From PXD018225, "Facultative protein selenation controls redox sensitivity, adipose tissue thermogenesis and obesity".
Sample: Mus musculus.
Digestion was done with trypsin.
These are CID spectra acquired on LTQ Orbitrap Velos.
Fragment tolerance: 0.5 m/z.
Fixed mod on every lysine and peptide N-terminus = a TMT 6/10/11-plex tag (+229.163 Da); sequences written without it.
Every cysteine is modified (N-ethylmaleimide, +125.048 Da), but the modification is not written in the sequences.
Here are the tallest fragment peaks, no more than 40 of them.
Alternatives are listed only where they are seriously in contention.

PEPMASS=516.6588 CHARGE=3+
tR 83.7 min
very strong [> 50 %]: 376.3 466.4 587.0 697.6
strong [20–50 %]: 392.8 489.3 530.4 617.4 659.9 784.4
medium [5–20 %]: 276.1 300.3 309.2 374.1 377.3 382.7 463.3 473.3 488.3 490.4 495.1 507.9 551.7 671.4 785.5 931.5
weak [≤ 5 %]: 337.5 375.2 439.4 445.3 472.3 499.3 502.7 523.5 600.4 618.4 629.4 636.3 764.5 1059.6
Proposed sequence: LEAQLFQLK (very high)
PTMs: only the fixed ones; Molecular formula: C67[13C]8H124N14[15N]2O18; Calculated monoisotopic mass: 1546.9489 Da; Explained intensity: 72%; Cleavages seen: 5 of 8; Taxon: Mus musculus; Residues whose order the peaks leave open: L1-Q4
Ions assigned: y3++ (309.2) | y1+ (376.3) | y1+ isotope (377.3) | y4++ (382.7) | b5++ (392.8) | y5++ (439.4) | b6++ (466.4) | y2+ (489.3) | y2+ isotope (490.4) | b7++ (530.4) | b8++ (587.0) | y3-NH3+ (600.4) | y3+ (617.4) | y3+ isotope (618.4) | b4+ (671.4) | y4+ (764.5) | b5+ (784.4) | b5+ isotope (785.5) | b6+ (931.5) | b7+ (1059.6)